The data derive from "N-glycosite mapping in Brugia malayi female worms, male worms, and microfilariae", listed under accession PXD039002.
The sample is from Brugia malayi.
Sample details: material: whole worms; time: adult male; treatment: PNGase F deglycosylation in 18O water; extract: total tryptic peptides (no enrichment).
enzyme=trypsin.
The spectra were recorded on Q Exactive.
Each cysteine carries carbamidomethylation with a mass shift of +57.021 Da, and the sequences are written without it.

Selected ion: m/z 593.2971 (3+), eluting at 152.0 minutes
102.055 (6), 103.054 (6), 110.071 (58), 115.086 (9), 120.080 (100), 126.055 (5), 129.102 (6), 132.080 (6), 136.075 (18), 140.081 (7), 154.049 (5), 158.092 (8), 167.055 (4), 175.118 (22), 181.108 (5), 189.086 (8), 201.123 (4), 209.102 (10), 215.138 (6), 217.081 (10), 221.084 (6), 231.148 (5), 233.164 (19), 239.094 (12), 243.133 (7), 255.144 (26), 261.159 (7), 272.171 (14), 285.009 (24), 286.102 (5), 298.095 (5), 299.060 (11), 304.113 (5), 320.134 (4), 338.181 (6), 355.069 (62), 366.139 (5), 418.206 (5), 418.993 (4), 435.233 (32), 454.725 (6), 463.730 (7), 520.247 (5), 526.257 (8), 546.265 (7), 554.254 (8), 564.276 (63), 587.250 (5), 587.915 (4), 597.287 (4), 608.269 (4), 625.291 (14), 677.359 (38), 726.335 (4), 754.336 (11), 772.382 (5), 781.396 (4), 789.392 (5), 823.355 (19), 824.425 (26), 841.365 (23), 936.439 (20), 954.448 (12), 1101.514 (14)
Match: SESLHAESIFIEYPR (99%)
Modified residues: none
Theoretical neutral mass: 1776.8683 Da
Mass error: +0.7 ppm
Share of listed intensity explained: 74%
Neutral mass: 1776.869 Da
Order not shown by the fragments: S1-E2, L4-H5
Ions assigned: 175.118 [y(1)], 272.171 [y(2)], 435.233 [y(3)], 564.276 [y(4)], 677.359 [y(5)], 824.425 [y(6)], 781.396 [y(13)(2+)], 217.081 [b(2)], 304.113 [b(3)], 554.254 [b(5)], 625.291 [b(6)], 754.336 [b(7)], 841.365 [b(8)], 954.448 [b(9)], 1101.514 [b(10)], 158.092 [y(1)-NH3], 255.144 [y(2)-NH3], 418.206 [y(3)-NH3], 546.265 [y(4)-H2O], 286.102 [b(3)-H2O], 823.355 [b(8)-H2O], 936.439 [b(9)-H2O], 189.086 [a(2)], 526.257 [a(5)], 726.335 [a(7)], 181.108 [internal HA-CO], 201.123 [internal SL], 209.102 [internal HA], 215.138 [internal IE-CO], 233.164 [internal IF-CO], 243.133 [internal IE], 261.159 [internal IF], 338.181 [internal SLH], 102.055 [immonium E], 110.071 [immonium H], 120.080 [immonium F], 136.075 [immonium Y]